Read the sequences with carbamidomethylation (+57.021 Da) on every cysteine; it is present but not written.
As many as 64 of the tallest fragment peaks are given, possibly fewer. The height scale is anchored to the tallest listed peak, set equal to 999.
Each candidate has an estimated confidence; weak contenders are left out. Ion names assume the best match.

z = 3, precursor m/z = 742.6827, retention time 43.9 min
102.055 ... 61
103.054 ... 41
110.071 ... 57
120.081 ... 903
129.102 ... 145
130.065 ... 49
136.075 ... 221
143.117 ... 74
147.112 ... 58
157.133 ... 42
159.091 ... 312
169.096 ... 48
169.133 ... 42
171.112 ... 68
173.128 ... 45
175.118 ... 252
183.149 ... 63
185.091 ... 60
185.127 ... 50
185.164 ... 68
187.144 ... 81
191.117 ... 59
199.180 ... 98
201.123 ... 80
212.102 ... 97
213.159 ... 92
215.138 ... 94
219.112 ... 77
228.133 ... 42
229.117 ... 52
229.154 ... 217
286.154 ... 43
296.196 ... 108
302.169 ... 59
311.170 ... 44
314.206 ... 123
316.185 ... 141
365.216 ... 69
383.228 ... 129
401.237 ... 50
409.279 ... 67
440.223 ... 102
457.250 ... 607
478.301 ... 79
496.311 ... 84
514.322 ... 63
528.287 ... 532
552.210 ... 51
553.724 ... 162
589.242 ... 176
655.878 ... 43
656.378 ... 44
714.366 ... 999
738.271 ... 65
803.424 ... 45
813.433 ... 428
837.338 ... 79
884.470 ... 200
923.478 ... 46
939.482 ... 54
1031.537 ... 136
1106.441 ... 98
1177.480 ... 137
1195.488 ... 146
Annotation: immonium E 102.055, immonium F 120.081, immonium Y 136.075, AV-CO internal 143.117, immonium W 159.091, AP internal 169.096, AV internal 171.112, y(1) 175.118, AF-CO internal 191.117, EV-CO internal 201.123, PN internal 212.102, AF internal 219.112, EV internal 229.117, VW internal 286.154, y(4)-NH3 440.223, y(4) 457.250, y(5) 528.287, b(5) 552.210, y(6) 714.366, b(7) 738.271, y(7) 813.433, b(8) 837.338, y(8) 884.470, y(9) 1031.537, b(11)-H2O 1106.441, b(12)-H2O 1177.480, b(12) 1195.488
ID: YSGPM(ox)GEVEGTAFAVWAPNAR
Est. probability: 99%
Mods: oxidation on M5; Chemical formula: C99H144N26O31S; Theoretical neutral mass: 2225.0212 Da; Mass error: +2.3 ppm; Backbone bonds with an ion: 10 of 20

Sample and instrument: Sample conditions: organism: Homo sapiens; material: ancient dental calculus; protein fraction: insoluble (GuHCl). For digestion, trypsin was used.